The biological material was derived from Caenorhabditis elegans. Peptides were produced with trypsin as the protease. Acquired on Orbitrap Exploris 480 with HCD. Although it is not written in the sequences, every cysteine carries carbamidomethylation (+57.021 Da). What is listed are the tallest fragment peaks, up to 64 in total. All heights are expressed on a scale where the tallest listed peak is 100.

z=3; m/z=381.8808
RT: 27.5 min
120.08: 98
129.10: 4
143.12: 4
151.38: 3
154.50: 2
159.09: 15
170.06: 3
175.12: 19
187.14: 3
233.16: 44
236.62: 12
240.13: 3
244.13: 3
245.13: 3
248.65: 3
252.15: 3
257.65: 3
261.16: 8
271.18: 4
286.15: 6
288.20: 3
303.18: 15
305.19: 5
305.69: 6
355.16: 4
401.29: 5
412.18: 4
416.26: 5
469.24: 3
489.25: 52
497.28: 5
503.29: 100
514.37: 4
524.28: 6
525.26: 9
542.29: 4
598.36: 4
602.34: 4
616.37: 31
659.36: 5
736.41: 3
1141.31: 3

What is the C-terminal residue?
That is arginine (R).

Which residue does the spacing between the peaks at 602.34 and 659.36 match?
Measured gap 57.02 versus residue mass 57.02: a match to glycine (G).

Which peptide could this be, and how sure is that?
#1 QKDLGIWQR: 0.99

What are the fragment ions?
175.12: y1, 303.18: y2, 489.25: y3, 245.13: y3(2+), 602.34: y4, 659.36: y5, 542.29: b5, 286.15: y2-NH3, 236.62: y3-NH3(2+), 240.13: b2-NH3, 120.08: b2-H2O(2+), 355.16: b3-NH3, 524.28: b5-H2O, 525.26: b5-NH3, 244.13: internal KD, 159.09: Imm-W

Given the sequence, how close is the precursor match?
The m/z should be 381.8805 in theory, so the error is +0.8 ppm.

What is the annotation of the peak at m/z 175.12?
m/z 175.12, ion y1, the last residue (R), charge 1+.

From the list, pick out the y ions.
y1, y2, y3, y4 and y5.

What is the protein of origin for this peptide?
Double-stranded RNA-specific adenosine deaminase adr-2 (adr-2, Q22618), residues 476 to 484.